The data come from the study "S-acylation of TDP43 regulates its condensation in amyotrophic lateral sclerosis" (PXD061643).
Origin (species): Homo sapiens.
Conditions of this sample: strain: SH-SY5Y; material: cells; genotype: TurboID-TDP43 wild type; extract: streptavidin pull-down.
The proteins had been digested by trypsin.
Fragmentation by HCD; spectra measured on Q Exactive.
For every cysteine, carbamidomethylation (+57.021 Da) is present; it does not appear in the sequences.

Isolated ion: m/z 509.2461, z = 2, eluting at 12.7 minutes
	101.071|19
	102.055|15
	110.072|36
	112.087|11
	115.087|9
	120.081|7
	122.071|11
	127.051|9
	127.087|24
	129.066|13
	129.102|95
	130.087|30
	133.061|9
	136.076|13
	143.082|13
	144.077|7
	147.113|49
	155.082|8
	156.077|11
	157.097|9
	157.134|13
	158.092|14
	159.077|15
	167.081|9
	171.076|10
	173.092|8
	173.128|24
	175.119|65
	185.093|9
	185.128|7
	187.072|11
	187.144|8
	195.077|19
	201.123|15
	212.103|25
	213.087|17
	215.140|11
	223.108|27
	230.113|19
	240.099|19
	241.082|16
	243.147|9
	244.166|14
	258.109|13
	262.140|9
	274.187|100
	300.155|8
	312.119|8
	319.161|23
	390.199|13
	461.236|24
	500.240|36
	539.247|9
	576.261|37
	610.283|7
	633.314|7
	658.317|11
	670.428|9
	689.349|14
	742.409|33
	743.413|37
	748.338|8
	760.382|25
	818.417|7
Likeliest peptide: QEALDAAGDK
Match confidence: 99%
Calculated monoisotopic mass: 1016.4775 Da
Mass error: +0.2 ppm
Bond coverage: 8 of 9
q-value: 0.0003
Taxon: Homo sapiens
Observed mass: 1016.478 Da
Specificity: one end was not made by the enzyme
Stretches of unproven order: Q1-E2
Fragment ions: 101.071 = a1 | 102.055 = immonium E | 129.102 = y1-H2O | 130.087 = y1-NH3 | 147.113 = y1 | 230.113 = a2 | 240.099 = b2-H2O | 241.082 = b2-NH3 | 258.109 = b2 | 262.140 = y2 | 300.155 = int. ALD | 312.119 = b3-NH3 | 319.161 = y3 | 390.199 = y4 | 461.236 = y5 | 500.240 = p-H2O(2+) | 539.247 = b5-H2O | 576.261 = y6 | 610.283 = b6-H2O | 689.349 = y7 | 760.382 = y8